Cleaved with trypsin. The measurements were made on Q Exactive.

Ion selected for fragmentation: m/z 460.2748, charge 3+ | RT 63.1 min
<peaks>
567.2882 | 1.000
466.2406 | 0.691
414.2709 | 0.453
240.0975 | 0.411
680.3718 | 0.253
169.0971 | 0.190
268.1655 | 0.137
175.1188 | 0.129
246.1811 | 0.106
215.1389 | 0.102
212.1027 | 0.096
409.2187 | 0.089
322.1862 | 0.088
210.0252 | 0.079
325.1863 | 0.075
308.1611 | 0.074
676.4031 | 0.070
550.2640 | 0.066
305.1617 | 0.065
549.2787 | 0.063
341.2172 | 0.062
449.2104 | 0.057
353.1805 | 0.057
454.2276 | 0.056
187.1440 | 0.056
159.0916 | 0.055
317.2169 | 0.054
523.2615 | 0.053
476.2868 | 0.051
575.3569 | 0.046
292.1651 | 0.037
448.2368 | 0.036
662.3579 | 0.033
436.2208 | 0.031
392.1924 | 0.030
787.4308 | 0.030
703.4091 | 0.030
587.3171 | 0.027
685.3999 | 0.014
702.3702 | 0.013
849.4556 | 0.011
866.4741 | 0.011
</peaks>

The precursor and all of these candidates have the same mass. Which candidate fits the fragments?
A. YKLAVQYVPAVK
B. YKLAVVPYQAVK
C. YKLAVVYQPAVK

The answer is A. Number of matched b and y ions: 9 for A, 5 for B and 6 for C.

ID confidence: 0.99
Fragment annotation: 246.1811 [y2], 317.2169 [y3], 414.2709 [y4], 676.4031 [y6], 292.1651 [b2], 476.2868 [b4], 575.3569 [b5], 703.4091 [b6], 866.4741 [b7], 787.4308 [y7-NH3], 685.3999 [b6-H2O], 849.4556 [b7-NH3]